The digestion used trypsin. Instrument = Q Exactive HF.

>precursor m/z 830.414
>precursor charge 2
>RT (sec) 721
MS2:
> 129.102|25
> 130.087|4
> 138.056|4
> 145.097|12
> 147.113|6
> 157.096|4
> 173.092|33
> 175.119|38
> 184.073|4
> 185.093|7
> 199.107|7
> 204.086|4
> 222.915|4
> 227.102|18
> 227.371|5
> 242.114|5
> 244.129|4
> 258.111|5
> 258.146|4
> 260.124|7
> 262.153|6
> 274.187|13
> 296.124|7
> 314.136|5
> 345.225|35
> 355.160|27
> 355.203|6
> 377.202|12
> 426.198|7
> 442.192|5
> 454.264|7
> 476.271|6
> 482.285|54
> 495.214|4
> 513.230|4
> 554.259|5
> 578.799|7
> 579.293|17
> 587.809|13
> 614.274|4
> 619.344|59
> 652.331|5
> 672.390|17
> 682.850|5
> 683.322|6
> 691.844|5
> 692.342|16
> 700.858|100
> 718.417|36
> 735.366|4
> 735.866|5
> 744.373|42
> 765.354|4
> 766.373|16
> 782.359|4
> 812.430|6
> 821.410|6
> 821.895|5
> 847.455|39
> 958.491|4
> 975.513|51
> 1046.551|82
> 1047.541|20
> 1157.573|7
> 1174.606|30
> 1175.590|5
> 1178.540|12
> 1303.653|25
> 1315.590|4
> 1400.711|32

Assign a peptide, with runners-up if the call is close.
TASPEQAQEVHHAVR
ID confidence: near certain, 99%
Other possibilities: none

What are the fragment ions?
- y(1), 175.12
- y(2), 274.19
- y(3), 345.23
- y(4), 482.29
- y(5), 619.34
- y(6), 718.42
- y(7), 847.46
- y(8), 975.51
- y(9), 1046.55
- y(10), 1174.61
- y(10)++, 587.81
- y(11), 1303.65
- y(11)++, 652.33
- y(12), 1400.71
- y(12)++, 700.86
- y(13)++, 744.37
- b(2), 173.09
- b(3), 260.12
- b(6), 614.27
- b(11), 1178.54
- y(8)-NH3, 958.49
- y(10)-NH3, 1157.57
- y(10)-H2O++, 578.80
- y(10)-NH3++, 579.29
- y(12)-H2O++, 691.84
- y(12)-NH3++, 692.34
- y(13)-H2O++, 735.37
- y(13)-NH3++, 735.87
- b(3)-H2O, 242.11
- a(2), 145.10
- precursor-H2O++, 821.41
- precursor-NH3++, 821.90
- internal SP-CO, 157.10
- internal SP, 185.09
- internal PE-CO, 199.11
- internal PE, 227.10
- internal EQ, 258.11
- internal SPE-H2O, 296.12
- internal SPE, 314.14
- internal PEQ, 355.16
- internal PEQA, 426.20
- internal SPEQ, 442.19
- internal PEQAQ, 554.26

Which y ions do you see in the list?
y1, y2, y3, y4, y5, y6, y7, y8, y9, y10, y11, y12 and y13.